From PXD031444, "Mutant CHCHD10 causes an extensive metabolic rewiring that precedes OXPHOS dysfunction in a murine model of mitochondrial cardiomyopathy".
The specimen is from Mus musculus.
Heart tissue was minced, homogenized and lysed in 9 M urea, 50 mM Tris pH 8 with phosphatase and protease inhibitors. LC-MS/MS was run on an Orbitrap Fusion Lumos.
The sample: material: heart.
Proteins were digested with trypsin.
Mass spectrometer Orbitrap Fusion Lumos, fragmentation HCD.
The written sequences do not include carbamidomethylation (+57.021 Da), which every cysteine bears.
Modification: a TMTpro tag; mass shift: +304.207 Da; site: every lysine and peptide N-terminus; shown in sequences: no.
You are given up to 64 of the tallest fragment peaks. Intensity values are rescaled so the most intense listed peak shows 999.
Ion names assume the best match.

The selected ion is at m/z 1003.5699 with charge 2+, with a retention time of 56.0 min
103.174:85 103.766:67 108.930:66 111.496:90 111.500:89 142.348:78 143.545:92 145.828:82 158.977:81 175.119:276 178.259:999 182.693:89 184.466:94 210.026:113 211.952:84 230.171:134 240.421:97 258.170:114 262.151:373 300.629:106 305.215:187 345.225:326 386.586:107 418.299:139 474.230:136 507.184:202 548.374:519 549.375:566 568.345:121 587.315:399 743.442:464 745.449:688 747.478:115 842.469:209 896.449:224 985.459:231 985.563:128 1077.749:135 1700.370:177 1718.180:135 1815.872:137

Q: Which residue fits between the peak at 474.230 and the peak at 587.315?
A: The difference is 113.085, which corresponds to leucine or isoleucine (L/I), residue mass 113.084.

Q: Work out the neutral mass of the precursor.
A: Applying (m/z − 1.00728) × 2 yields 2005.125 Da.

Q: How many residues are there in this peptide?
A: Residue count: 12.

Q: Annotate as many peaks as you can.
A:
  175.119 y1
  262.151 y2
  474.230 y4
  587.315 y5
  896.449 y8
  418.299 b1
  305.215 whole tag

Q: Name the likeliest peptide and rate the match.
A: LEMKPPDIPDSR - 99%

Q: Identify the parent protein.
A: Titin (Ttn, A2ASS6), residues 9818 to 9829.